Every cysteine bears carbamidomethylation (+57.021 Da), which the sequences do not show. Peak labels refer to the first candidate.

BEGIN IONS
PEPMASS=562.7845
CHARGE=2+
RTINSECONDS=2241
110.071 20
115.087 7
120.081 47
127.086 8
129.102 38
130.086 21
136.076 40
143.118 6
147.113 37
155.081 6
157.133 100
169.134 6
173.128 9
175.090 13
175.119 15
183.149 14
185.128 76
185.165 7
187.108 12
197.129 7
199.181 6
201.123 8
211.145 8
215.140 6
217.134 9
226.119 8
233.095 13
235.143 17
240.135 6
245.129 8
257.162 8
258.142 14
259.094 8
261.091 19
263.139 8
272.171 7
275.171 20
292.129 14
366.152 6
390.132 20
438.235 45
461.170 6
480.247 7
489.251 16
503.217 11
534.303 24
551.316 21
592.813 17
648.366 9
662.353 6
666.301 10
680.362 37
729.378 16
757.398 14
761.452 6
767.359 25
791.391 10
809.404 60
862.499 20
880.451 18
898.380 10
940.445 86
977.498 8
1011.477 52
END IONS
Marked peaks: 129.102: y1-H2O, 130.086: y1-NH3, 136.076: imm Y, 147.113: y1, 157.133: a2, 185.128: b2, 233.095: int ME-CO, 257.162: y2-H2O, 258.142: y2-NH3, 259.094: int EE, 261.091: int ME, 275.171: y2, 292.129: int YQ, 390.132: int MEE, 438.235: y3, 461.170: int AMEE, 503.217: int MEEI, 551.316: y4, 662.353: y5-H2O, 680.362: y5, 791.391: y6-H2O, 809.404: y6, 940.445: y7, 1011.477: y8
Peptide matches: {"LAMEEIYQK": "99%"}
Modified residues: none
Formula: C50H81N11O16S
Calculated mass: 1123.5583 Da
Bonds covered: 8 of 8
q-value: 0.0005
Observed mass: 1123.554 Da
Residues the ladder does not order: none

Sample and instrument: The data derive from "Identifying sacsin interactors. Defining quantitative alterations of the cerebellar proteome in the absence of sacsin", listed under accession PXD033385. Organisms in this study: Homo sapiens and Mus musculus. Recorded for this sample: strain: C57BL/6; material: cerebellum; genotype: wild type; extract: whole tissue lysate (8 M urea); method: Orbitrap Exploris 480. Digestion was done with trypsin. Ion dissociation was performed by HCD.